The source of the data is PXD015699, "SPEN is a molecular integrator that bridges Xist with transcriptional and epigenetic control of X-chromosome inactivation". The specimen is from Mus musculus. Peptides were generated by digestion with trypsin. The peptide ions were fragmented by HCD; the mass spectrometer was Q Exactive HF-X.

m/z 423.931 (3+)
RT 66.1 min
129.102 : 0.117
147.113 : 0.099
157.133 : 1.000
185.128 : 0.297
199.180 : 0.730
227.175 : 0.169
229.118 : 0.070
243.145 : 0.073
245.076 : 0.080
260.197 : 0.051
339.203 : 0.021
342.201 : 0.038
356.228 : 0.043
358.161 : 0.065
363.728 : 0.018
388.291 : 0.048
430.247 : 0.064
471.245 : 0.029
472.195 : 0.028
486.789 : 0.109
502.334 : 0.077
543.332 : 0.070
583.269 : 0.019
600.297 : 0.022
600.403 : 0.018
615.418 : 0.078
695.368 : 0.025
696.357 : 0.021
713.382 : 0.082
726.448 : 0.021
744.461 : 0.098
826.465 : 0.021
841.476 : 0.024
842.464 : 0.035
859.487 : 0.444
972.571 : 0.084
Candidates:
#1 ALLIDELNKLK - confident
Formula: C58H104N14O17; Calculated mass: 1268.7704 Da; Bonds covered: 9 of 10; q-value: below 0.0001; From protein: Anillin (Anln, Q8K298); Location: 766-776; Observed mass: 1268.771 Da
Ion assignments: 147.113 y1 | 260.197 y2 | 388.291 y3 | 502.334 y4 | 615.418 y5 | 744.461 y6 | 859.487 y7 | 430.247 y7 2+ | 972.571 y8 | 486.789 y8 2+ | 543.332 y9 2+ | 185.128 b2 | 129.102 y1-H2O | 726.448 y6-H2O | 363.728 y6-H2O 2+ | 841.476 y7-H2O | 842.464 y7-NH3 | 157.133 a2 | 199.180 internal LL-CO | 227.175 internal LL | 229.118 internal ID | 243.145 internal NK | 245.076 internal DE | 342.201 internal LID | 356.228 internal LNK | 358.161 internal IDE | 471.245 internal LIDE